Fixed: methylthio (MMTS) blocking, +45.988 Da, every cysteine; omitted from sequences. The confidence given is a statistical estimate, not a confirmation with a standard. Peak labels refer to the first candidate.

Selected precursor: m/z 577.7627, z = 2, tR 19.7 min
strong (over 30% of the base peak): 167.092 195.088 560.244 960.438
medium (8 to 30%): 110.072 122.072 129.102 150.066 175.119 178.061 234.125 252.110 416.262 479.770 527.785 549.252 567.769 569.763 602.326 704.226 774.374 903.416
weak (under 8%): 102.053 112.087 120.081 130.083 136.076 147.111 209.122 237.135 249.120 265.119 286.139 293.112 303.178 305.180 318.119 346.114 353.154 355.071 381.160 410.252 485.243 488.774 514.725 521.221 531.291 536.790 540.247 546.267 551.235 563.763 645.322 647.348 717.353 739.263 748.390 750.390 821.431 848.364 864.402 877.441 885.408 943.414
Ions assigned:
m/z 175.119: y1
m/z 303.178: y2
m/z 416.262: y3
m/z 531.291: y4
m/z 602.326: y5
m/z 717.353: y6
m/z 774.374: y7
m/z 903.416: y8
m/z 960.438: y9
m/z 549.252: y10++
m/z 195.088: b2
m/z 252.110: b3
m/z 739.263: b8
m/z 885.408: y8-H2O
m/z 943.414: y9-NH3
m/z 540.247: y10-H2O++
m/z 167.092: a2
m/z 110.072: imm H
m/z 112.087: imm R-NH3
Call: GHGEGDADLQR
Conf.: 0.99
Molecular formula: C45H71N17O19
Mass error: -0.3 ppm
Matched intensity: 54%
Cleavages seen: 10 of 10
Protein: Desmoplakin spectrin-like domain-containing protein (LOC107050955, A0A8V0Y0I0)
Species: Gallus gallus
Precursor neutral mass: 1153.511 Da
Residues the ladder does not order: none

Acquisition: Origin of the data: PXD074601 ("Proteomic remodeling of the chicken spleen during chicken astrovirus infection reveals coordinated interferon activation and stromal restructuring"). The biological source of the sample is Gallus gallus. Enzyme used for proteolysis: trypsin. The mass spectrometer used for acquisition was Q Exactive.